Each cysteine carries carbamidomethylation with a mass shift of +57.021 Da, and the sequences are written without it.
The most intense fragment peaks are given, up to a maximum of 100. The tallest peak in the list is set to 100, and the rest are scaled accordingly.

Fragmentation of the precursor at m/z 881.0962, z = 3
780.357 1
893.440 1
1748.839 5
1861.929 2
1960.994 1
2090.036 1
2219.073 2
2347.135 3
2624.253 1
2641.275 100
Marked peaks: 1748.839 = y14+; 1861.929 = y15+ +I; 1960.994 = y16+ +V; 2090.036 = y17+ +E; 2219.073 = y18+ +E; 2347.135 = y19+ +Q; 780.357 = b6+; 893.440 = b7+ +I; 2641.275 = prec+
Hits:
1) FFQEEVIPHHTEWEK(hib)AGEVSR [30%]
Precursor neutral mass: 2640.267 Da

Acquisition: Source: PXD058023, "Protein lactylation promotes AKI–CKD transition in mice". The sample material stems from Mus musculus. Sample details: material: kidney. Protease used: trypsin. Mass spectrometer used: timsTOF Pro. Note that fragments of known charge are reported as if singly charged.